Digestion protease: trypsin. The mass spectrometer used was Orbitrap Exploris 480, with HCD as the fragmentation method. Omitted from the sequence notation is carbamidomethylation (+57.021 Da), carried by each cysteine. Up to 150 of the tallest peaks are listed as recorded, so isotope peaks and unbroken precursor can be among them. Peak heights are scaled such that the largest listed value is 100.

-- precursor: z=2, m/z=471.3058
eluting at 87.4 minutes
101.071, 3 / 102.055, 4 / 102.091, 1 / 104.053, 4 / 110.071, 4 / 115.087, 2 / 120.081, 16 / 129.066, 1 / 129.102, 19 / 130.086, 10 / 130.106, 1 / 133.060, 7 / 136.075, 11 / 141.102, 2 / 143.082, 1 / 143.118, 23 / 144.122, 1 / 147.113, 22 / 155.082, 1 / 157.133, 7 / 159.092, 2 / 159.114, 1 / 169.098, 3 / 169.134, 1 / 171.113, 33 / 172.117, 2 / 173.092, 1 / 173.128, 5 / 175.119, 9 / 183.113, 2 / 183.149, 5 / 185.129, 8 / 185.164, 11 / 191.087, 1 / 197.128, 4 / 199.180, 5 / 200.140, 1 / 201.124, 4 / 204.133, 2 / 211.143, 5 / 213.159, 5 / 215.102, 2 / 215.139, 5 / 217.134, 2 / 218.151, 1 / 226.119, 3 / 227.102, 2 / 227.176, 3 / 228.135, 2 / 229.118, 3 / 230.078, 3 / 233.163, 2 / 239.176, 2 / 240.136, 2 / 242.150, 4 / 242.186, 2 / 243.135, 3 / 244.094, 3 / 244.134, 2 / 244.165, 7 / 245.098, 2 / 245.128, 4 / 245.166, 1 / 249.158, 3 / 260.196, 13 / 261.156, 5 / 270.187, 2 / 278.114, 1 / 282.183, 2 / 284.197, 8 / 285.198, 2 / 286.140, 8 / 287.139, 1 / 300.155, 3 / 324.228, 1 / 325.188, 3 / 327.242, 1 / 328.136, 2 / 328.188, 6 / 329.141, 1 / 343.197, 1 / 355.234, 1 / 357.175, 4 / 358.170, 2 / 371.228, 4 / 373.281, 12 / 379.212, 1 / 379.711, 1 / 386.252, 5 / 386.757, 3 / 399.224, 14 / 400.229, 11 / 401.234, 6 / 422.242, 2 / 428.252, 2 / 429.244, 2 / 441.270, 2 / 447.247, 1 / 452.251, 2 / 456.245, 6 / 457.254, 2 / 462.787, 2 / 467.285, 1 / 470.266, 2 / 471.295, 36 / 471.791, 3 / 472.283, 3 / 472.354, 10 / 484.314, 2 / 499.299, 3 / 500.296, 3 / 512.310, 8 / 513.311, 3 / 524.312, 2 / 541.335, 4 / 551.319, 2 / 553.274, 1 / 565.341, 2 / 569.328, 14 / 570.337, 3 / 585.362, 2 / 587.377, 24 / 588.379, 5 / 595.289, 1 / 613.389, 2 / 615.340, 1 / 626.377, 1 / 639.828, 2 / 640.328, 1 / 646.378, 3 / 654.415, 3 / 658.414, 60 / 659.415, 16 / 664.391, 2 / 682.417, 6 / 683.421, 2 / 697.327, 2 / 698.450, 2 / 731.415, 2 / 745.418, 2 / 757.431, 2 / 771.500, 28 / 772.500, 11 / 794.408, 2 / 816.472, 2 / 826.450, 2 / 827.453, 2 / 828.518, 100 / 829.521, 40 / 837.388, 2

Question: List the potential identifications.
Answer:
1) LGLADVLIK (high)

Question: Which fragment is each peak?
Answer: y1 (147.113), y2 (260.196), y3 (373.281), y5 (587.377), y6 (658.414), y7 (771.500), y7++ (386.252), y8 (828.518), b2 (171.113), b3 (284.197), b4 (355.234), b6 (569.328), b7 (682.417), y1-H2O (129.102), y1-NH3 (130.086), y2-H2O (242.186), b5-H2O (452.251), b6-H2O (551.319), a2 (143.118), a6 (541.335), a7 (654.415), prec-NH3++ (462.787), internal LA-CO (157.133), internal LA (185.129), internal VL-CO (185.164), internal LI-CO (199.180), internal VL (213.159), internal DV (215.102), internal LI (227.176), internal GLA (242.150), internal ADV (286.140), internal LAD (300.155), internal DVL (328.188), internal GLAD (357.175), internal LADV (399.224), internal DVLI (441.270), y1-H2O 13C (130.106), a2 13C (144.122), b2 13C (172.117), b3 13C (285.198), y7++ 13C (386.757), b6 13C (570.337), y5 13C (588.379), y6 13C (659.415), b7 13C (683.421), y7 13C (772.500), y8 13C (829.521)